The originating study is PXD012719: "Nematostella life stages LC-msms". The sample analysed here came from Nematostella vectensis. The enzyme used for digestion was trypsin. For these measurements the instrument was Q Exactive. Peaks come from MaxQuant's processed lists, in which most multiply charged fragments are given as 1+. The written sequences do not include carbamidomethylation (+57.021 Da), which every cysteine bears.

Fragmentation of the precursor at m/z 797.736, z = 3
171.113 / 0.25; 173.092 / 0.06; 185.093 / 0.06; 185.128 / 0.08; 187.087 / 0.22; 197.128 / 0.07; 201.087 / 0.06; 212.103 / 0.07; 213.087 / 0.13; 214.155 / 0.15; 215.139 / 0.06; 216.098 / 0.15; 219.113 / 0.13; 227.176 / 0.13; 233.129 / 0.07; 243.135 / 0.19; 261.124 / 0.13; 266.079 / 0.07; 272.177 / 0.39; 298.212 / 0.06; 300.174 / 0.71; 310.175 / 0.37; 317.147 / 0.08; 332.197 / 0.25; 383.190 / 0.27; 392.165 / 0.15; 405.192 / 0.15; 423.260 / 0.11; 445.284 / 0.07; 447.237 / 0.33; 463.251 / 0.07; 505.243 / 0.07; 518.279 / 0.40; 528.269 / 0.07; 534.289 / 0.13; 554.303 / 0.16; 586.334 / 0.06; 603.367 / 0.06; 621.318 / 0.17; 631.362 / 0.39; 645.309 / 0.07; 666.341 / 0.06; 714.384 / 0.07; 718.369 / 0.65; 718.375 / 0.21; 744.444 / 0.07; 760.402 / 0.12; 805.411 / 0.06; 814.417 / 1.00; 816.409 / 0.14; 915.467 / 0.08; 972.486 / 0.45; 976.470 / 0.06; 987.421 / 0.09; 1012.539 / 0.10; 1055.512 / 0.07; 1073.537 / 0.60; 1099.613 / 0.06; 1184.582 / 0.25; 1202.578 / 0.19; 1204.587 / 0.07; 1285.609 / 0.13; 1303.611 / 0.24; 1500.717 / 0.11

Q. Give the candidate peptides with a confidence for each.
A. LWFAILESQTETGTPYMLYK
Assignment confidence: secure, 99%

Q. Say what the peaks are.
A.
m/z 185.128: internal AI
m/z 215.139: internal LE-CO
m/z 216.098: internal SQ
m/z 219.113: internal FA
m/z 227.176: internal IL
m/z 233.129: internal PY-CO
m/z 243.135: internal LE
m/z 261.124: internal PY
m/z 272.177: a2
m/z 298.212: internal AIL
m/z 300.174: b2
m/z 310.175: y2
m/z 317.147: internal SQT
m/z 332.197: internal FAI
m/z 392.165: internal PYM
m/z 405.192: internal WFA
m/z 423.260: y3
m/z 445.284: internal FAIL
m/z 447.237: b3
m/z 518.279: b4
m/z 528.269: y9-H2O^2+
m/z 554.303: y4
m/z 603.367: a5
m/z 631.362: b5
m/z 744.444: b6
m/z 814.417: y6
m/z 915.467: y7
m/z 972.486: y8
m/z 1055.512: y9-H2O
m/z 1073.537: y9
m/z 1184.582: y10-H2O
m/z 1202.578: y10
m/z 1285.609: y11-H2O
m/z 1303.611: y11
m/z 1500.717: y13-H2O

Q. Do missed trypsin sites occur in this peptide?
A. Zero.

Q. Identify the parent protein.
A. Ribonucleoside-diphosphate reductase (NEMVEDRAFT_v1g158066, A7RFW8), residues 399 to 418.

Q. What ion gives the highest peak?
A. You are looking at y6 at m/z 814.417, which corresponds to the last 6 residues (PYMLYK), charge 1+.